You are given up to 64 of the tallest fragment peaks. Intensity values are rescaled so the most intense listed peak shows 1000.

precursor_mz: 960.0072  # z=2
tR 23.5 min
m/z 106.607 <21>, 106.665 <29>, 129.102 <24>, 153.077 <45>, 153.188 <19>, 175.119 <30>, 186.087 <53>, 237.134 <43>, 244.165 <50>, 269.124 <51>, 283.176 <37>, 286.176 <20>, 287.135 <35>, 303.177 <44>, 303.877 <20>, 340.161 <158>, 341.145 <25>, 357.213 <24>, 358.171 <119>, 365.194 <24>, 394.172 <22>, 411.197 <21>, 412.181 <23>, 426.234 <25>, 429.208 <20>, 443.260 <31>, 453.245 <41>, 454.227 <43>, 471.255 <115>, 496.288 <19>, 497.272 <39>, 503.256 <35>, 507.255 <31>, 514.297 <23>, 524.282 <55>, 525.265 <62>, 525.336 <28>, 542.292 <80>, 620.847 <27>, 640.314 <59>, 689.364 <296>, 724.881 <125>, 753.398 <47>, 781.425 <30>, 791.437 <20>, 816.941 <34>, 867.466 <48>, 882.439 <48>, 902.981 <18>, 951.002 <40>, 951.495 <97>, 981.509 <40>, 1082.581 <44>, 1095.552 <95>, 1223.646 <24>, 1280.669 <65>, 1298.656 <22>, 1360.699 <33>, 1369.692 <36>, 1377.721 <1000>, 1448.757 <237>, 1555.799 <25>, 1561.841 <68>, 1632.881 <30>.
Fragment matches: 175.119 = y1, 303.177 = y3, 503.256 = y5, 640.314 = y6, 753.398 = y7, 882.439 = y8, 981.509 = y9, 1095.552 = y10, 1223.646 = y11, 1280.669 = y12, 1377.721 = y13, 689.364 = y13^2+, 1448.757 = y14, 724.881 = y14^2+, 1561.841 = y15, 781.425 = y15^2+, 1632.881 = y16, 816.941 = y16^2+, 867.466 = y17^2+, 902.981 = y18^2+, 186.087 = b2, 287.135 = b3, 358.171 = b4, 471.255 = b5, 542.292 = b6, 1360.699 = y13-NH3, 269.124 = b3-H2O, 340.161 = b4-H2O, 341.145 = b4-NH3, 453.245 = b5-H2O, 454.227 = b5-NH3, 524.282 = b6-H2O, 525.265 = b6-NH3, 443.260 = a5, 514.297 = a6, 951.002 = prec-H2O^2+, 951.495 = prec-NH3^2+, 283.176 = PGK internal, 286.176 = TAL internal, 357.213 = ATAL internal, 496.288 = PGKNV internal
Candidates, best first:
  NATALAPGKNVEIHAEGAR (confidence 99%)
Mods: none
Elemental formula: C81H135N27O27
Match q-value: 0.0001
Protein: Obscurin (OBSCN, Q5VST9)
Position in protein: 2023-2041
Protein's organism: Homo sapiens
Order not shown by the fragments: A15-E16, G17-A18

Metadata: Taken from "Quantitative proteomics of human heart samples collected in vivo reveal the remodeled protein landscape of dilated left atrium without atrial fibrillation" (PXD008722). The sample under study is from Homo sapiens. Enzymatic digestion was performed using trypsin. MS/MS on Q Exactive, fragmentation by HCD.